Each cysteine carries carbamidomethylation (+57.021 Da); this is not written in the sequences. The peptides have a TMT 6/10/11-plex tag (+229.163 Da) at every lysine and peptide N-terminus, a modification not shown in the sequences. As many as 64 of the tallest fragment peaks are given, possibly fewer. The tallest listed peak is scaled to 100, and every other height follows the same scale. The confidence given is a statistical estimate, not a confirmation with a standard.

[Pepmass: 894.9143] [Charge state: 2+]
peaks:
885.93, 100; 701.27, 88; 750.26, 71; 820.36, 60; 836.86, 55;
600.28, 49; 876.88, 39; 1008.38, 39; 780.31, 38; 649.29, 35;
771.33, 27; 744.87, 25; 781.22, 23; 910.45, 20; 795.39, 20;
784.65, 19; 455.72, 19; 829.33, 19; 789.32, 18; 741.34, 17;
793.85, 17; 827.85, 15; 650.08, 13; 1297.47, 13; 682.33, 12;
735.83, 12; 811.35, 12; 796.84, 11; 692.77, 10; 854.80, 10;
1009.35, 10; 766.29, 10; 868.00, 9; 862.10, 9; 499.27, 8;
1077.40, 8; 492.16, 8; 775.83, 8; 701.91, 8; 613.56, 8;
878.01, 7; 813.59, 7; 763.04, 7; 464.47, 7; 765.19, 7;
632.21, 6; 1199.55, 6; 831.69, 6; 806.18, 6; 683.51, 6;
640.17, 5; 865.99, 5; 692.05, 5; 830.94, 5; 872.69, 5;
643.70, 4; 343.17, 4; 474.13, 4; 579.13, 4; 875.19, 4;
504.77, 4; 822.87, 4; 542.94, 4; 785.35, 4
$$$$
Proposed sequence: LRNS[+79.9663]LDSSDSDSAL
Chance of being right: 0.80
Other candidates: LRNSLDS[+79.9663]SDSDSAL (0.15); LRNSLDSS[+79.9663]DSDSAL (0.05)
Protein's organism: Homo sapiens
Precursor neutral mass: 1787.814 Da
Peak labels for the leading candidate:
  343.17 b1
  474.13 y5-H2O
  492.16 y5
  499.27 b2
  542.94 b8-H3PO4++
  600.28 b9-H3PO4++
  613.56 b3
  643.70 b10-H3PO4++
  649.29 b9++
  682.33 b4-H3PO4
  683.51 b4-H3PO4 iso1
  692.77 b10++
  701.27 b11-H3PO4++
  744.87 b12-H3PO4++
  750.26 b11++
  780.31 b4
  793.85 b12++
  795.39 b5-H3PO4
  829.33 b13++
  875.19 b5-H2O
  885.93 precursor-H2O++
  910.45 b6-H3PO4
  1008.38 b6
  1077.40 b7-H2O
  1199.55 b9-H3PO4
  1297.47 b9

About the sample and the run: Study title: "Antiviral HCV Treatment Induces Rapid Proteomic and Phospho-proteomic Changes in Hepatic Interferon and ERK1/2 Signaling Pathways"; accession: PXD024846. organism=Homo sapiens. Recorded for this sample: material: liver biopsy; clinical group: chronic hepatitis C virus infection; treatment: before and after direct-acting antiviral therapy mixed in TMT plex. The peptides were measured on Orbitrap Fusion. Fragments were measured at unit resolution, so match them within 0.5 m/z.